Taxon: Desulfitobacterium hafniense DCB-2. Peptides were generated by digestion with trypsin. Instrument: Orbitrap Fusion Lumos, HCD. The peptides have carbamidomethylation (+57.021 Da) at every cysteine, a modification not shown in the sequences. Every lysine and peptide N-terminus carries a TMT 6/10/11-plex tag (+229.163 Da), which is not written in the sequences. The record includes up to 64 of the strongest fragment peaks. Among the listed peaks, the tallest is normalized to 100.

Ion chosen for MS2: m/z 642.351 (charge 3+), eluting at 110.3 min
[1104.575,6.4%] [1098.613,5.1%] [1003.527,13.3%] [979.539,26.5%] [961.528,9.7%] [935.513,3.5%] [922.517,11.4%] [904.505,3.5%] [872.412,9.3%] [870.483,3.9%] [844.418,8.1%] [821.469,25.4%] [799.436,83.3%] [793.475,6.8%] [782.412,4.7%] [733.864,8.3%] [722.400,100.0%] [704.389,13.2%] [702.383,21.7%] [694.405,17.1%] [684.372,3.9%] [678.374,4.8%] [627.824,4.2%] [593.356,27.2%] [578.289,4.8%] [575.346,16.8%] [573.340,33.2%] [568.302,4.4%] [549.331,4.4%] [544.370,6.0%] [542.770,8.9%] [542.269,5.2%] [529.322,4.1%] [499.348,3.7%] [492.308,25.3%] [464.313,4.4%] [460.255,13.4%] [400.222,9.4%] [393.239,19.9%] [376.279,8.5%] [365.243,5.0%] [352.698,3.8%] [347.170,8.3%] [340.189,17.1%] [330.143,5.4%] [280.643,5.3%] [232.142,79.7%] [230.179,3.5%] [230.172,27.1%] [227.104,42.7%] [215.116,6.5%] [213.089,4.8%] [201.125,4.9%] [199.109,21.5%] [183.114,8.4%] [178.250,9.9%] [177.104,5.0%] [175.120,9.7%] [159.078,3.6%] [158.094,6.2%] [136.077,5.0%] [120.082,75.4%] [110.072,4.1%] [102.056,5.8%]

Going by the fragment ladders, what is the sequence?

Precursor record: m/z 642.351 | charge 3+ | neutral mass 1924.031 Da.

The y series is read from the C-terminus and starts from water plus a proton (19.018):
y1 175.120: +156.102 = R
y2 232.142: +57.022 = G
y3 347.170: +115.028 = D
y4 460.255: +113.085 = L/I
y5 573.340: +113.085 = L/I
y6 702.383: +129.043 = E
y7 799.436: +97.053 = P
y9 1003.527: +204.091 = a gap consistent with F + G
y10 1104.575: +101.048 = T
Remainder from the last y ion to MH+: 820.46 = a stretch that the mass alone does not identify

b ladder as read from the N-terminus, with a proton (1.007) as the base:
b1 393.239: +392.232 = Y with the terminal +229.16
b2 492.308: +99.069 = V
b3 593.356: +101.048 = T
b4 722.400: +129.044 = E
b5 821.469: +99.069 = V
b6 922.517: +101.048 = T
b7 979.539: +57.022 = G

Between the cleavages of b 979.539 and y 799.436, by the precursor mass: 147.07 = F

YVTEVTGFPEILDGR matches; calculated mass 1924.014 Da. The masses do not tell L from I, so that choice is not read from the ladders.

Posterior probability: 0.99
Peak labels: 102.056 imm(E) | 120.082 imm(F) | 136.077 imm(Y) | 158.094 y_1-NH3+ | 159.078 internal-TG | 175.120 y_1+ | 183.114 internal-VT-H2O | 199.109 internal-PE-CO | 201.125 internal-VT | 215.116 y_2-NH3+ | 227.104 internal-PE | 230.172 whole tag | 232.142 y_2+ | 330.143 y_3-NH3+ | 340.189 internal-PEI | 347.170 y_3+ | 365.243 a_1+ | 393.239 b_1+ | 400.222 y_7++ | 460.255 y_4+ | 464.313 a_2+ | 492.308 b_2+ | 568.302 internal-PEILD | 573.340 y_5+ | 575.346 b_3-H2O+ | 593.356 b_3+ | 684.372 y_6-H2O+ | 694.405 a_4+ | 702.383 y_6+ | 704.389 b_4-H2O+ | 722.400 b_4+ | 782.412 y_7-NH3+ | 793.475 a_5+ | 799.436 y_7+ | 821.469 b_5+ | 904.505 b_6-H2O+ | 922.517 b_6+ | 961.528 b_7-H2O+ | 979.539 b_7+ | 1003.527 y_9+ | 1104.575 y_10+